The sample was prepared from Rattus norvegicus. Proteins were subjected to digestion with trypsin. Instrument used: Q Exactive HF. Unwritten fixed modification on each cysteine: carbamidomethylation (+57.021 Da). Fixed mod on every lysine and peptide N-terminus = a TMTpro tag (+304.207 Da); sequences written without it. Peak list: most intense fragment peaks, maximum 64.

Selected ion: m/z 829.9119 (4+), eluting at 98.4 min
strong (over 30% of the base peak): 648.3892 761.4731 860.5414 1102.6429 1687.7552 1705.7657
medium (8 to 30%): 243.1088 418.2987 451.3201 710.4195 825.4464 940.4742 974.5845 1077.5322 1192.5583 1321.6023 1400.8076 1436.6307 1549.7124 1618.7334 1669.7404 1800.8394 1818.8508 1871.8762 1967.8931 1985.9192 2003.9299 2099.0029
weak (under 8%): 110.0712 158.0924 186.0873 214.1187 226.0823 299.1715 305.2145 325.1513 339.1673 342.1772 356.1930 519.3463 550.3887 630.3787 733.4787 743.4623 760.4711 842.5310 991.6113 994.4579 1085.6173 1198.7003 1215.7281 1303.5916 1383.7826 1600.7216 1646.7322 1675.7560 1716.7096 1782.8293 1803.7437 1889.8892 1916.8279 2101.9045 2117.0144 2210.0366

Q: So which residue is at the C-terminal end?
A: K, that is, lysine.

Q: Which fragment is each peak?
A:
- 451.3201: y1
- 550.3887: y2
- 710.4195: y3
- 825.4464: y4
- 940.4742: y5
- 1077.5322: y6
- 1192.5583: y7
- 1321.6023: y8
- 1436.6307: y9
- 1549.7124: y10
- 1716.7096: y11
- 1803.7437: y12
- 1916.8279: y13
- 2101.9045: y15
- 418.2987: b1
- 519.3463: b2
- 648.3892: b3
- 761.4731: b4
- 860.5414: b5
- 974.5845: b6
- 1102.6429: b7
- 1215.7281: b8
- 1400.8076: b10
- 1303.5916: y8-H2O
- 1618.7334: y11-H3PO4
- 1705.7657: y12-H3PO4
- 1818.8508: y13-H3PO4
- 1889.8892: y14-H3PO4
- 2003.9299: y15-H3PO4
- 2117.0144: y16-H3PO4
- 630.3787: b3-H2O
- 743.4623: b4-H2O
- 842.5310: b5-H2O
- 1085.6173: b7-NH3
- 1198.7003: b8-NH3
- 1383.7826: b10-NH3
- 733.4787: a4
- 158.0924: internal-NA-CO
- 186.0873: internal-NA
- 214.1187: internal-VN
- 243.1088: internal-NQ
- 299.1715: internal-LNA
- 342.1772: internal-VNQ
- 356.1930: internal-NQL
- 110.0712: H immonium
- 305.2145: intact tag

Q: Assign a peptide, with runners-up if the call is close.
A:
1. ITEIVNQLNALSS(ph)LDEDHDDCVK, probability 0.85
2. ITEIVNQLNALS(ph)SLDEDHDDCVK, probability 0.10
These differ only in where the modification sits.

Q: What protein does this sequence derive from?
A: EH domain binding protein 1 (Ehbp1, F1LVX2), residues 210 to 232; it is shared, with other genes numbering 1.

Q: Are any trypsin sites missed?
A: No missed sites.